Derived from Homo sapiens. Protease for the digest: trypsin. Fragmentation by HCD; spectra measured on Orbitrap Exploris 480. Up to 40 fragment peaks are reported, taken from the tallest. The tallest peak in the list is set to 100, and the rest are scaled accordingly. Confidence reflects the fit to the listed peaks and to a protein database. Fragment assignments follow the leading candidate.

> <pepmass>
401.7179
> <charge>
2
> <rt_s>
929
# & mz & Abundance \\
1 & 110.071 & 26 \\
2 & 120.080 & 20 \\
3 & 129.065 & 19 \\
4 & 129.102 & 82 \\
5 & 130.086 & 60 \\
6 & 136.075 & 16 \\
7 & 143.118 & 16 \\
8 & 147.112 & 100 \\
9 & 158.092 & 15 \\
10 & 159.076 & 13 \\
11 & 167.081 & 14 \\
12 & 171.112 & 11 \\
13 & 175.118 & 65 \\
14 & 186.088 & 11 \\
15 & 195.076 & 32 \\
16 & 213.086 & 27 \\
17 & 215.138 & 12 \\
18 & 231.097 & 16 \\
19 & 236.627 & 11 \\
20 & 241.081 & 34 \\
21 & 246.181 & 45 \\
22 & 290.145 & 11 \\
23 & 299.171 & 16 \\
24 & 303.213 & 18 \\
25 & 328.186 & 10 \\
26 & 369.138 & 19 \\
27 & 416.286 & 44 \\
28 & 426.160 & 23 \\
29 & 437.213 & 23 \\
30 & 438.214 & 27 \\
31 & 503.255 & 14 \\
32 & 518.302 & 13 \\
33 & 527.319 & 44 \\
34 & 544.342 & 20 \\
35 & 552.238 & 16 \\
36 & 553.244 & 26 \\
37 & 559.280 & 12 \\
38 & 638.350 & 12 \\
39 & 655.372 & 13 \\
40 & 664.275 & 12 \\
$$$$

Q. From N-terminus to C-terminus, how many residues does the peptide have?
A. It contains 7 residues.

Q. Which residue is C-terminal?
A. K, lysine.

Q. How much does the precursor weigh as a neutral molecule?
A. 801.421 Da, calculated as (m/z − 1.00728) × 2.

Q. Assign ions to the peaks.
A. 147.112 is y1+ | 246.181 is y2+ | 416.286 is y4+ | 544.342 is y5+ | 129.102 is y1-H2O+ | 130.086 is y1-NH3+ | 527.319 is y5-NH3+ | 655.372 is y6-H2O+ | 328.186 is y6-H2O++ | 241.081 is b2-H2O+ | 369.138 is b3-H2O+ | 426.160 is b4-H2O+ | 231.097 is a2+ | 143.118 is GL-CO internal | 158.092 is QG-CO internal | 171.112 is GL internal | 186.088 is QG internal | 299.171 is QGL internal

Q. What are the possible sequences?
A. EEQGLVK, 95%